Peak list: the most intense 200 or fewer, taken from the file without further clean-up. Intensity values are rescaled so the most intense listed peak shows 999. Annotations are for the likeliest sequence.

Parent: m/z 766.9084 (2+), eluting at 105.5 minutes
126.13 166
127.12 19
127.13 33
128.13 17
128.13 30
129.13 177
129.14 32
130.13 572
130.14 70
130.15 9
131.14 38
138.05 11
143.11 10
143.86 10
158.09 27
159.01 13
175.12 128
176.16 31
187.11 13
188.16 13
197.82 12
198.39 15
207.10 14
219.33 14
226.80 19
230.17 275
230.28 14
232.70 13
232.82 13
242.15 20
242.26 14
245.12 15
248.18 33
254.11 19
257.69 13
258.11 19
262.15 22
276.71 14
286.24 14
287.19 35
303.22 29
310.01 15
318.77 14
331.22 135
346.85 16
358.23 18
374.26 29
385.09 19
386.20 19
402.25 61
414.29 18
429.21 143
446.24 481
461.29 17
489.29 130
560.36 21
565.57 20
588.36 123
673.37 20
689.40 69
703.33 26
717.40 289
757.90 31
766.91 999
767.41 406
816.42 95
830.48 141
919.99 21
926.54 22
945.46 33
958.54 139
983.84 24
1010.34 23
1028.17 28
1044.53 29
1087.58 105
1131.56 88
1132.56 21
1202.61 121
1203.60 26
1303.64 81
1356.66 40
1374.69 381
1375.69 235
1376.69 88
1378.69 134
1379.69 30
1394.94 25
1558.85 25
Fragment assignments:
- y1+, 175.12
- y2+, 262.15
- y4+, 446.24
- y6+, 703.33
- y7+, 816.42
- y8+, 945.46
- y9+, 1044.53
- y10+, 1131.56
- y11+, 1202.61
- b1+, 331.22
- b2+, 402.25
- b3+, 489.29
- b4+, 588.36
- b5+, 717.40
- b6+, 830.48
- b7+, 958.54
- b8+, 1087.58
- y1-NH3+, 158.09
- y2-NH3+, 245.12
- y4-NH3+, 429.21
- a1+, 303.22
- a2+, 374.26
- a3+, 461.29
- a4+, 560.36
- a5+, 689.40
- parent-H2O++, 757.90
- parent++, 766.91
- int SV, 187.11
- int IQ, 242.15
- int QE, 258.11
- cleaved tag, 230.17
- tag reporter, 126.13
- tag reporter, 127.12
- tag reporter, 127.13
- tag reporter, 128.13
- tag reporter, 128.13
- tag reporter, 129.13
- tag reporter, 129.14
- tag reporter, 130.13
- tag reporter, 130.14
- tag reporter, 130.15
- tag reporter, 131.14
- parent++ isotope, 767.41
- y10+ isotope, 1132.56
- y11+ isotope, 1203.60
Plausible peptides: {"(+229.16)-TASVEIQEPSSR": 0.99}
Modifications: a TMT 6/10/11-plex tag on the N-terminus
Chemical formula: C61[13C]4H110N17[15N]O24
Backbone bonds with an ion: 10 of 11
Protein match: Integrin alpha-6 (ITGA6, P23229)
Protein's organism: Homo sapiens
Residues the ladder does not order: P9-S10

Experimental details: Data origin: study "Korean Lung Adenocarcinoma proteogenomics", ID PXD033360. Biological source: Homo sapiens. Sample conditions: material: lung tissue; clinical group: never-smoker lung adenocarcinoma without EGFR or ALK alteration; extract: tryptic peptides, high-pH reversed-phase fraction, global proteome; fraction: 19. The protease here was trypsin. Instrument and fragmentation method: Q Exactive, HCD.